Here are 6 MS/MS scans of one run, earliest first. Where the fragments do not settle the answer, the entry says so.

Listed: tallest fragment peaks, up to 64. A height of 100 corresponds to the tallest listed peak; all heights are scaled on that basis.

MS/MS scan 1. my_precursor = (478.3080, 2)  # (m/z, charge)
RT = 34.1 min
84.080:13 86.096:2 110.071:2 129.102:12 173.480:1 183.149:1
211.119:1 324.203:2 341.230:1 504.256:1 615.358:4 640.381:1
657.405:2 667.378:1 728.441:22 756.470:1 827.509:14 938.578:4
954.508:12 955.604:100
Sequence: KVLARIANA [high]
Chemical formula: C42H78N14O11
Monoisotopic mass: 954.5974 Da
Precursor mass error: +4.2 ppm
Order not shown by the fragments: A4-A9
Peak annotations: immonium K-NH3 = 84.080; immonium L/I = 86.096; LAR internal = 341.230; y6 = 615.358; y7 = 728.441; y8 = 827.509; prec = 955.604

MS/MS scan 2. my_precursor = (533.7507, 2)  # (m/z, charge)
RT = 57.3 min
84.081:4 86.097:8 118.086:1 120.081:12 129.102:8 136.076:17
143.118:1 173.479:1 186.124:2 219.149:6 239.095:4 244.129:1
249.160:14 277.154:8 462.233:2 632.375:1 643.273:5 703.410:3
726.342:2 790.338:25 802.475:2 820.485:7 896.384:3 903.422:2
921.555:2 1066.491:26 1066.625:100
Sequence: YLFGKEM[Oxidation]Y [high]
Chemical formula: C51H71N9O14S
Monoisotopic mass: 1065.4841 Da
Precursor mass error: +2.6 ppm
Order not shown by the fragments: G4-Y8
Peak annotations: immonium K-NH3 = 84.081; immonium L/I = 86.097; immonium F = 120.081; immonium Y = 136.076; a2 = 249.160; b2 = 277.154; FGKE internal = 462.233; y5 = 643.273; y6-CH4SO = 726.342; y6 = 790.338; y7 = 903.422; prec = 1066.491

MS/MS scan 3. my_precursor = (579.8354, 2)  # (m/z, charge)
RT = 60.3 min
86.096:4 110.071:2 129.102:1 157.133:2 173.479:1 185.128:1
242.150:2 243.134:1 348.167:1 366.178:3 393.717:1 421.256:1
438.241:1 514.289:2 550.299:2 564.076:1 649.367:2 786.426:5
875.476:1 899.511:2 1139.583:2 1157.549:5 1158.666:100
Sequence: ALVHEVHIQL [very high]
Chemical formula: C53H87N15O14
Monoisotopic mass: 1157.6557 Da
Precursor mass error: +0.5 ppm
Order not shown by the fragments: A1-L2
Peak annotations: immonium L/I = 86.096; immonium H = 110.071; a2 = 157.133; b2 = 185.128; y2-H2O = 242.150; y2-NH3 = 243.134; b7²⁺ = 393.717; b4 = 421.256; y7²⁺ = 438.241; b9²⁺ = 514.289; b5 = 550.299; b6 = 649.367; b7 = 786.426; y7 = 875.476; b8 = 899.511; prec = 1158.666

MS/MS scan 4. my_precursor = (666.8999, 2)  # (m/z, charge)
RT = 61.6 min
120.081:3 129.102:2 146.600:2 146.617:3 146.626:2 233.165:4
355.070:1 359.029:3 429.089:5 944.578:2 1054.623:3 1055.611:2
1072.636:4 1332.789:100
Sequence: FIQESKLKINL [low]
Peak annotations: immonium F = 120.081; a2 = 233.165; y8 = 944.578; y9-H2O = 1054.623; y9-NH3 = 1055.611; y9 = 1072.636; prec = 1332.789

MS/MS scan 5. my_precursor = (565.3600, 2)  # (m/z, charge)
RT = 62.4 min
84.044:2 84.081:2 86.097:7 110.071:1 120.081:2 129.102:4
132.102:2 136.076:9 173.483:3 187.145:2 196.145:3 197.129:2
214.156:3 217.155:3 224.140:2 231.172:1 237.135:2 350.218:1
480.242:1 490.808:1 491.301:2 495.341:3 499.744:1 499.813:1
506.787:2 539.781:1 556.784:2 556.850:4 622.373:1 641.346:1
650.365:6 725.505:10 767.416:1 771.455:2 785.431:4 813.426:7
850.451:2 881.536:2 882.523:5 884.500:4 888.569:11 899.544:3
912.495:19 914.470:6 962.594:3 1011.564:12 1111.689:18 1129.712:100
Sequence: QLYPRLKVL [very high]
Chemical formula: C54H92N14O12
Monoisotopic mass: 1128.7019 Da
Precursor mass error: +3.1 ppm
Order not shown by the fragments: Q1-L2, P4-L6
Peak annotations: immonium Q-NH3 = 84.044; immonium K-NH3 = 84.081; immonium L/I = 86.097; y1 = 132.102; immonium Y = 136.076; a2 = 214.156; b2-H2O = 224.140; y2 = 231.172; b8-H2O²⁺ = 490.808; b8-NH3²⁺ = 491.301; PRLK internal = 495.341; b8²⁺ = 499.813; prec-NH3²⁺ = 556.850; b5-NH3 = 641.346; y6 = 725.505; b6 = 771.455; b7-H2O = 881.536; b7-NH3 = 882.523; y7 = 888.569; b7 = 899.544; prec = 1129.712

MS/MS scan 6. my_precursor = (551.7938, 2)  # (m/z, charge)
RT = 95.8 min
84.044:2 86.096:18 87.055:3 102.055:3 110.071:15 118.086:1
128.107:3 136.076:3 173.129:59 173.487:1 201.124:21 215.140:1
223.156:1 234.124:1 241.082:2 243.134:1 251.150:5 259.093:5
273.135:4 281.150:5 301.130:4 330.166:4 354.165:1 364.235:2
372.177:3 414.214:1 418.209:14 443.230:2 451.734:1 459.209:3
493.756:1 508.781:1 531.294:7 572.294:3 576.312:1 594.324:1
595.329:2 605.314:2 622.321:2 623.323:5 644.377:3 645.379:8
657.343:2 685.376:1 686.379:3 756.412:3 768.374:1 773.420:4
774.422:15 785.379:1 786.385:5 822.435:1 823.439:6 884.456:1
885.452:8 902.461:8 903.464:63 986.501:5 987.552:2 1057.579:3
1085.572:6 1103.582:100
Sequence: SLEELLHYV [very high]
Chemical formula: C51H79N11O16
Monoisotopic mass: 1101.5706 Da
Precursor mass error: +2.2 ppm
Order not shown by the fragments: S1-L2
Peak annotations: immonium E-H2O = 84.044; immonium L/I = 86.096; immonium E = 102.055; immonium H = 110.071; y1 = 118.086; immonium Y = 136.076; a2 = 173.129; b2 = 201.124; y2 = 281.150; b3 = 330.166; LEE-H2O internal = 354.165; LLH internal = 364.235; LEE internal = 372.177; LHY internal = 414.214; y3 = 418.209; y7²⁺ = 451.734; b4 = 459.209; y4 = 531.294; b5 = 572.294; y5 = 644.377; b6 = 685.376; y6 = 773.420; b7 = 822.435; y7-H2O = 884.456; y7 = 902.461

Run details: Origin (species): Homo sapiens. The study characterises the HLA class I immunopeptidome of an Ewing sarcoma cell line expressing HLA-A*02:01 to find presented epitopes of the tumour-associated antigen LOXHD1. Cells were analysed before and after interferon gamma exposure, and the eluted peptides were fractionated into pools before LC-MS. Experimental condition: run type: fraction series; strain: SK-N-MC expressing HLA-A*02:01; material: cells; health: Ewing sarcoma; treatment: untreated; extract: HLA class I peptides (bb7.2 immunoprecipitation); fraction: 4. Protease treatment was omitted before the peptides were measured. Acquired on Orbitrap Fusion.